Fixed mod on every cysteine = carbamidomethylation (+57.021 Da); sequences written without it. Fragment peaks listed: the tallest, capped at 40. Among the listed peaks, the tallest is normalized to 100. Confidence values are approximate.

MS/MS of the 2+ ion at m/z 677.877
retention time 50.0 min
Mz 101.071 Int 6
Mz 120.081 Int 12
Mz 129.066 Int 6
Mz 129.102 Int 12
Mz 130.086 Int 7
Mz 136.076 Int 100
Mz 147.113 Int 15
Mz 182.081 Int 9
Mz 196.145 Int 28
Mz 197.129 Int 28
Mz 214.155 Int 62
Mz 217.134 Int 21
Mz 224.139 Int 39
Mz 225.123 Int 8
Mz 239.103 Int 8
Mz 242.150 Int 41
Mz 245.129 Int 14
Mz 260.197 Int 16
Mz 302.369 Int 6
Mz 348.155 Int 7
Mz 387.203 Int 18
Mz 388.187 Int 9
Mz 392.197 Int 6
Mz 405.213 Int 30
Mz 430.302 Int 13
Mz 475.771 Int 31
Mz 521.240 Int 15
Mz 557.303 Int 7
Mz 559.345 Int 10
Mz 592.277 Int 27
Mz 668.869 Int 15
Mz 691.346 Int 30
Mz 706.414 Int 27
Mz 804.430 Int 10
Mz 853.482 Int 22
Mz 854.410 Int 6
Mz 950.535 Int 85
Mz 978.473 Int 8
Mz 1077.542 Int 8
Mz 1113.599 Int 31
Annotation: {"Imm-Y": 136.076, "y8": 950.535, "a2": 214.155, "b2": 242.150, "b2-H2O": 224.139, "y8++": 475.771, "y9": 1113.599, "int PFFEAV": 691.346, "b3": 405.213, "int PFFEA": 592.277, "y6": 706.414, "y7": 853.482, "int PF-CO": 217.134, "b3-H2O": 387.203, "y2": 260.197, "parent-H2O++": 668.869, "y1": 147.113, "int PFFE": 521.240, "int PF": 245.129, "y4": 430.302, "y1-H2O": 129.102, "Imm-F": 120.081, "y5": 559.345, "b3-NH3": 388.187, "b8-H2O": 978.473, "b2-NH3": 225.123, "b9-H2O": 1077.542, "y1-NH3": 130.086, "y9++": 557.303, "int FEA": 348.155, "a1": 101.071, "int PFF": 392.197}
Assignment: QLYPFFEAVLK (confident)
Chemical formula: C68H99N13O16 | Calculated monoisotopic mass: 1353.7333 Da | Matched intensity: 88% | Bonds covered: 8 of 10 | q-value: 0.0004 | Precursor neutral mass: 1353.739 Da

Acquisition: The sample was obtained from Legionella pneumophila. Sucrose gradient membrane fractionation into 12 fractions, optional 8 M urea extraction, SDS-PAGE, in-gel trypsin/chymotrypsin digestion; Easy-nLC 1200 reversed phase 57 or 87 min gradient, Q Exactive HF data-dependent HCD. Protease used: trypsin. For these spectra the fragmentation method was HCD.